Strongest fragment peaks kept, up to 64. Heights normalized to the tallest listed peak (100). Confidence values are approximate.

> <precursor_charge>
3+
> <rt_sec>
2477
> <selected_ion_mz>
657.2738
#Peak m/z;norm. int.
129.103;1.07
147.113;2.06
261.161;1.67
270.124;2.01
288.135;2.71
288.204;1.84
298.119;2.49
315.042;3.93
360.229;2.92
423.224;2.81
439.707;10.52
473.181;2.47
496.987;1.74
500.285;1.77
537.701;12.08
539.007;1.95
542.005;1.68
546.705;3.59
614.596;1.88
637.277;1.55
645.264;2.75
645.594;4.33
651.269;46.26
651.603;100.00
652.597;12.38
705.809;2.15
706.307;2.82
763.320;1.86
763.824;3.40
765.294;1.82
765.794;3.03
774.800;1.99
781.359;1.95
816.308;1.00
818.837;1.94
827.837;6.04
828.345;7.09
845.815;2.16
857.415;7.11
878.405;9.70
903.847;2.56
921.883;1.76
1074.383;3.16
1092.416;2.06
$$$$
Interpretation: EWEDHHEEPGWDFEK
Chance of being right: 99%
Other candidates: none in contention
Modifications: none
Chemical formula: C89H112N22O30
Theoretical neutral mass: 1968.7915 Da
Species: Homo sapiens
Fragment assignments: y1 = 147.113, y3 = 423.224, y6 = 781.359, y7 = 878.405, y7++ = 439.707, y10++ = 637.277, y11++ = 705.809, y12++ = 763.320, y13++ = 827.837, b8 = 1092.416, b8++ = 546.705, y1-H2O = 129.103, y13-H2O++ = 818.837, b2-H2O = 298.119, b6-H2O = 816.308, b7-H2O++ = 473.181, b8-H2O = 1074.383, b8-H2O++ = 537.701, b12-H2O++ = 765.294, a2 = 288.135, precursor-H2O+++ = 651.269, precursor-NH3+++ = 651.603, y11++ 13C = 706.307, y12++ 13C = 763.824, b12-H2O++ 13C = 765.794, y13++ 13C = 828.345

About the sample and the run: Taxonomy: Homo sapiens. The protease here was trypsin. How were the ions fragmented? By HCD.